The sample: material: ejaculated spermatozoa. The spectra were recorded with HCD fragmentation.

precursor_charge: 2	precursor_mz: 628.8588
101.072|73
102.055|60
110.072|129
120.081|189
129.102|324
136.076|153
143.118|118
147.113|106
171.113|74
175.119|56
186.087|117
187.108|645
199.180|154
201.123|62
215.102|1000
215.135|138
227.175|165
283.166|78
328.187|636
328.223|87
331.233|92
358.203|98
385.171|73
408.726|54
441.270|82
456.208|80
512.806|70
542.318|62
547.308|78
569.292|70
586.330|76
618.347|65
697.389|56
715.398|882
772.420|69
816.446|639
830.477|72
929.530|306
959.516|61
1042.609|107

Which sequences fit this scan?
DVLLTPATDALK (prob. 99%)

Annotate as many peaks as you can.
147.113 y1
331.233 y3
547.308 y5
618.347 y6
715.398 y7
358.203 y7^2
816.446 y8
408.726 y8^2
929.530 y9
1042.609 y10
215.102 b2
328.187 b3
441.270 b4
542.318 b5
129.102 y1-H2O
697.389 y7-H2O
512.806 y10-H2O^2
187.108 a2
199.180 internal LL-CO
227.175 internal LL
328.223 internal LLT
385.171 internal PATD
456.208 internal PATDA
569.292 internal PATDAL

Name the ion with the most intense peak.
The peak at m/z 215.102 is the ion b2, which here means the first 2 residues (DV), charge 1+.